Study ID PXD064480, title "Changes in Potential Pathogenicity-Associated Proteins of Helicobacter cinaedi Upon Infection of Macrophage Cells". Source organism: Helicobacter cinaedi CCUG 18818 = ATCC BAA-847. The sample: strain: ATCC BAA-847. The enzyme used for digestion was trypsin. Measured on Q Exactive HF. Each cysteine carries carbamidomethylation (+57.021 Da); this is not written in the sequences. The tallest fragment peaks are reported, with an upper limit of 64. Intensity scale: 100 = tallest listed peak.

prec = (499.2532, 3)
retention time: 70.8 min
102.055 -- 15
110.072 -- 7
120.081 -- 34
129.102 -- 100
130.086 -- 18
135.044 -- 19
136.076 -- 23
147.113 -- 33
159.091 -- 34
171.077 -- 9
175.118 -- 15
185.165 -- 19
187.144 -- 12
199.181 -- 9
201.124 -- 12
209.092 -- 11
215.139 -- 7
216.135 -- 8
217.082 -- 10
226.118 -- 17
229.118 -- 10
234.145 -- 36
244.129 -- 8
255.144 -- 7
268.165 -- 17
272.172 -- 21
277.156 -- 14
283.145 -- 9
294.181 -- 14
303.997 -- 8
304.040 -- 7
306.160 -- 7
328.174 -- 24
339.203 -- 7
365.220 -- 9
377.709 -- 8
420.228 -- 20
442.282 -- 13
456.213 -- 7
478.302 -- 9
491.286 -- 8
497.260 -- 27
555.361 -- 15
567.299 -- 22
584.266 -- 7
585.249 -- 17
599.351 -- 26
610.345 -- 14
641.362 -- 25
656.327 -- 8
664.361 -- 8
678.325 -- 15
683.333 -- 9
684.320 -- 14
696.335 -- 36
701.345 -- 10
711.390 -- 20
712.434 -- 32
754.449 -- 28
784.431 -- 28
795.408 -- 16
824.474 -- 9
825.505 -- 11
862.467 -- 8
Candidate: QEKSEVVEFWSK
Confidence in the match: confident
Mods: none
Molecular formula: C68H102N16O22
Calculated mass: 1494.7355 Da
Mass error: +1.5 ppm
Explained intensity: 42%
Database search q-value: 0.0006
Source protein: Nitroreducatase family protein (HCBAA847_0825, A0AAI8MM00)
Species: Helicobacter cinaedi
Stretches of unproven order: Q1-V6
Fragment ions:
102.055	immonium E
120.081	immonium F
129.102	y1-H2O
130.086	y1-NH3
147.113	y1
159.091	immonium W
216.135	y2-H2O
234.145	y2
420.228	y3
456.213	b4-NH3
567.299	y4
584.266	b5-H2O
585.249	b5-NH3
678.325	y5-H2O
683.333	b6-H2O
684.320	b6-NH3
696.335	y5
701.345	b6
795.408	y6
Probably co-isolated: DKLYLAFK (2+), giving b2 244.129, y2 294.181, y3 365.220, y4 478.302, y5 641.362, y6 754.449